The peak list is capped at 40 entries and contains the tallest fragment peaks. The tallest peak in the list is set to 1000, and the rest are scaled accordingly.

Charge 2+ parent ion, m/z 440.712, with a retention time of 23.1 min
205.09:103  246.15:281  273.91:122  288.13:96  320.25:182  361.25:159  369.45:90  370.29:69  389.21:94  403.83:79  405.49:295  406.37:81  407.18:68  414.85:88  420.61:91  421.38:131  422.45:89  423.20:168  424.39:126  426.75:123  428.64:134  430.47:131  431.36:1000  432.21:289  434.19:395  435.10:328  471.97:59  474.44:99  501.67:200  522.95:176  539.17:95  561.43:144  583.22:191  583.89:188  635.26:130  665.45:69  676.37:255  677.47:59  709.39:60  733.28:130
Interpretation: FGDSLDAR (99%)
PTMs: none
Intensity explained: 40%
Cleavages seen: 6 of 7
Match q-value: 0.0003
Protein match: Arginine--tRNA ligase (argS, A0ABT5USR9)
Protein positions: 183-190
Taxon: Eubacterium limosum
Residues the ladder does not order: A7-R8
Fragment ions: 431.36 is parent-H2O++; 246.15 is y2+; 676.37 is y6+; 320.25 is b3+; 361.25 is y3+; 561.43 is y5+; 635.26 is b6+; 733.28 is y7+; 205.09 is b2+; 474.44 is y4+; 389.21 is b4-H2O+; 677.47 is y6+ isotope

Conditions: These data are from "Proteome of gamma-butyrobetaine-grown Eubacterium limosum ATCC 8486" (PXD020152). The sample material stems from Eubacterium limosum. Recorded for this sample: strain: ATCC 8486; genome: CP019962.1; material: cells; treatment: gamma-butyrobetaine as growth substrate; dose: 50 mM; medium: defined anaerobic low salt medium. Proteolytic enzyme: trypsin. The mass spectrometer used for acquisition was Orbitrap Fusion. Fragment m/z values are accurate only to about 0.5.